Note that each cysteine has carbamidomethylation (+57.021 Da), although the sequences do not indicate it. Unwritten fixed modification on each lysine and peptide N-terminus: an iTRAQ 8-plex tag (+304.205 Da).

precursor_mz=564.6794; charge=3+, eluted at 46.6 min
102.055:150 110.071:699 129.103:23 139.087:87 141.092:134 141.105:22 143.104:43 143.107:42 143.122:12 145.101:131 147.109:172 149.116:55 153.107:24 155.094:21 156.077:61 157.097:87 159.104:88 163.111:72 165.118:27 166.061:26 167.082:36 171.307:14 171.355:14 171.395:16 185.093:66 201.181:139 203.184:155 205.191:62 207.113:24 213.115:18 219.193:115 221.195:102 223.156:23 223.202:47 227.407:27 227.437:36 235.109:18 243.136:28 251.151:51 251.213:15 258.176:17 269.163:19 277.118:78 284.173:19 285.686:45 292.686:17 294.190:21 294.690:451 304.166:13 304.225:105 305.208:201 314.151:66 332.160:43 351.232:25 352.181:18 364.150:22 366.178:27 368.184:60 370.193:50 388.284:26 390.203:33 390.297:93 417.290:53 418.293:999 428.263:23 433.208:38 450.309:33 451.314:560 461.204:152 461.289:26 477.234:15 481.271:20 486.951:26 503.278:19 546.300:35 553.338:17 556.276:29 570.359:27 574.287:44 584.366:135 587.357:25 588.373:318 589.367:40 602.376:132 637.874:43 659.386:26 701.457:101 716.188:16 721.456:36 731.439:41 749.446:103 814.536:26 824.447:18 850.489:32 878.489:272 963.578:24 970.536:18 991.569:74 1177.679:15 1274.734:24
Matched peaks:
451.31	y1
588.37	y2
294.69	y2++
701.46	y3
351.23	y3++
814.54	y4
1177.68	y7
1274.73	y8
637.87	y8++
418.29	b1
602.38	b3
749.45	b4
878.49	b5
991.57	b6
570.36	y2-H2O
584.37	b3-H2O
731.44	b4-H2O
390.30	a1
850.49	a5
963.58	a6
157.10	internal-PS-CO
167.08	internal-PS-H2O
185.09	internal-PS
251.15	internal-LH
277.12	internal-FE
332.16	internal-PSF
364.15	internal-SFE
477.23	internal-SFEL
574.29	internal-PSFEL
102.06	imm. E
110.07	imm. H
305.21	tag ion
Best hit: LPSFELLHK
Probability: 0.99
Mods: only the fixed ones
Mass error: -4.0 ppm
Explained intensity: 62%
Bonds covered: 8 of 8
Neutral mass: 1691.016 Da
Order taken from the database: none

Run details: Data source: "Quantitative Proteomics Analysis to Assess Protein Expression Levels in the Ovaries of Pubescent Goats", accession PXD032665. Sampled organism(s): Capra hircus. Recorded for this sample: strain: Anhui white goat; material: ovary; itraq mix: prepubertal and pubertal ovaries. Proteins were cut into peptides with trypsin. The spectra were recorded on Q Exactive HF.